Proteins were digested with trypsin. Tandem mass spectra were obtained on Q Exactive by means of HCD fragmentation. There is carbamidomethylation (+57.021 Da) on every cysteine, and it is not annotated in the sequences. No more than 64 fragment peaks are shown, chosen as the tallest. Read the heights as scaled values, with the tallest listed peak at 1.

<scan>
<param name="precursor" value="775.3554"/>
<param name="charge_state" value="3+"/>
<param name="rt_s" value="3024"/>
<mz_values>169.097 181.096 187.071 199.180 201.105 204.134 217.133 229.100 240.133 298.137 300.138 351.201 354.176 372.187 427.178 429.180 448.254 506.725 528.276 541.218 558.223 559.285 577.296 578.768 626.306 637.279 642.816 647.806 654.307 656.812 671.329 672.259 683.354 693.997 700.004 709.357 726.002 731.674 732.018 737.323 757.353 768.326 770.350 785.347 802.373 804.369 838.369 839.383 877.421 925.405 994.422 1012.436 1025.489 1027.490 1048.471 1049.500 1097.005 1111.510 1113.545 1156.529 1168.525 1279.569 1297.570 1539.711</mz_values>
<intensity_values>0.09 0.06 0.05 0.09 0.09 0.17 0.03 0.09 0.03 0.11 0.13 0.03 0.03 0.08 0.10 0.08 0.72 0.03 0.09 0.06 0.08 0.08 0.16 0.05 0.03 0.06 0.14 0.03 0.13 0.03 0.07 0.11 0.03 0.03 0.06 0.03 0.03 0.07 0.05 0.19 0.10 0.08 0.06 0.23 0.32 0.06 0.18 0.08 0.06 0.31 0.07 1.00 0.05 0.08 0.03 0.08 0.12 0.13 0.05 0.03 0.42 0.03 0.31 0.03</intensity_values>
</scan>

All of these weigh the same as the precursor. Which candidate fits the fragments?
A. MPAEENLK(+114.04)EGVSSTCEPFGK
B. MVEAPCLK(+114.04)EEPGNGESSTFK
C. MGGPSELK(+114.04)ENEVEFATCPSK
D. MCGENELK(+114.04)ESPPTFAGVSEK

(A)
Matched b and y ion counts: 26 for A, 2 for B, 1 for C and 1 for D.

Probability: 0.99
Interpreted peaks: {"int PA": 169.10, "int EG": 187.07, "a2": 201.11, "y2": 204.13, "b2": 229.10, "int PAE": 298.14, "b3": 300.14, "y3": 351.20, "int K(+114.04)E-H2O": 354.18, "int K(+114.04)E": 372.19, "int PAEE": 427.18, "b4": 429.18, "y4": 448.25, "y9^2+": 506.73, "int K(+114.04)EGV": 528.28, "b5": 558.22, "y5-H2O": 559.29, "y5": 577.30, "b9^2+": 578.77, "b11-H2O^2+": 647.81, "int PAEENL": 654.31, "b11^2+": 656.81, "b6": 672.26, "y19^3+": 731.67, "y6": 737.32, "a7": 757.35, "b7-NH3": 768.33, "y13^2+": 770.35, "b7": 785.35, "y7": 838.37, "y8": 925.41, "y9-H2O": 994.42, "y9": 1012.44, "b8": 1027.49, "y18^2+": 1048.47, "y19^2+": 1097.01, "y10": 1111.51, "b9": 1156.53, "y11": 1168.53, "y12-H2O": 1279.57, "y12": 1297.57, "y13": 1539.71}